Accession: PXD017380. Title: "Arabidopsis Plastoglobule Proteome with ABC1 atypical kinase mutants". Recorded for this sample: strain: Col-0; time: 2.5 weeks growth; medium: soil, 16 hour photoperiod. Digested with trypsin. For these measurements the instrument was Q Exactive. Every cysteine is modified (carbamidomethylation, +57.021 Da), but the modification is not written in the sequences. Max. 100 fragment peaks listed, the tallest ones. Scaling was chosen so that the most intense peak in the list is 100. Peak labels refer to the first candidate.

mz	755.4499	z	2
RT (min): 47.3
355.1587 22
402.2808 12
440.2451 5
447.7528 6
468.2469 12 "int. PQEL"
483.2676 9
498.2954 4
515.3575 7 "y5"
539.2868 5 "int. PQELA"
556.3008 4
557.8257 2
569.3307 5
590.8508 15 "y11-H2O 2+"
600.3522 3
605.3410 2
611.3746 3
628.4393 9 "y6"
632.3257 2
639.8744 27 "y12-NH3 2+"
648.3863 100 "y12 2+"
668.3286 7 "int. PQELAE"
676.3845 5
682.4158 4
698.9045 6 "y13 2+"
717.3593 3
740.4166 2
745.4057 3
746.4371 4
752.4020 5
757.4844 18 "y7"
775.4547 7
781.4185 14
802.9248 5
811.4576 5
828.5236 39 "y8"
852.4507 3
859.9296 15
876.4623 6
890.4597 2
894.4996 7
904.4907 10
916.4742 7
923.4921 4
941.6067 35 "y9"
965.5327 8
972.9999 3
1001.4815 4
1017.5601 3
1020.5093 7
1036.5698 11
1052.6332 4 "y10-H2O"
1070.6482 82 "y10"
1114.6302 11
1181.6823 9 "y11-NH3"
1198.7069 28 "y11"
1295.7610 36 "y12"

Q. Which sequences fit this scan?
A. LTPQELAELIAAIK
Confidence in the match: 99%